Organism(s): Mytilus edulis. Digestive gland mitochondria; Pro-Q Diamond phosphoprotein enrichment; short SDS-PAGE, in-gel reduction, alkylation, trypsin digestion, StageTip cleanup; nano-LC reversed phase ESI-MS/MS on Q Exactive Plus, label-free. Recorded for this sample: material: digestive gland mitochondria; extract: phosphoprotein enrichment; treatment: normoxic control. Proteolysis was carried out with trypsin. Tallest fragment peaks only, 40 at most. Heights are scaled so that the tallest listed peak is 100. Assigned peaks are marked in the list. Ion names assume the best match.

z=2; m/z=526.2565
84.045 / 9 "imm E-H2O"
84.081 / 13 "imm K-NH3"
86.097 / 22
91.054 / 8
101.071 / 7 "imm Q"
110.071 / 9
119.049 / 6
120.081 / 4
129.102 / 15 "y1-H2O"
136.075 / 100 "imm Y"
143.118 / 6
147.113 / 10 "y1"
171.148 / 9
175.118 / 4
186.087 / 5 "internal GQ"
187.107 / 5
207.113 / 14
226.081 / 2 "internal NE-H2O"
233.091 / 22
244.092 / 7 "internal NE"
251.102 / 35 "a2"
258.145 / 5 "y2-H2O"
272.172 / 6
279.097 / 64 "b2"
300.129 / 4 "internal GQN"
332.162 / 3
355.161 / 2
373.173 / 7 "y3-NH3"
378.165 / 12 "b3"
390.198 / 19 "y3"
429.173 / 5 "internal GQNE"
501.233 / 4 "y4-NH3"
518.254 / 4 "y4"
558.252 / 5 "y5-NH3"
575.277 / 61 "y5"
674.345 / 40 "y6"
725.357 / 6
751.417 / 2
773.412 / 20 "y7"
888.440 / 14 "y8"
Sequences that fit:
#1 YDVVGQNEK (prob. 0.99)
Modifications: none; Formula: C45H70N12O17; Calculated monoisotopic mass: 1050.4982 Da; Matched intensity: 79%; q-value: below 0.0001; Measured neutral mass: 1050.498 Da; Order taken from the database: N7-E8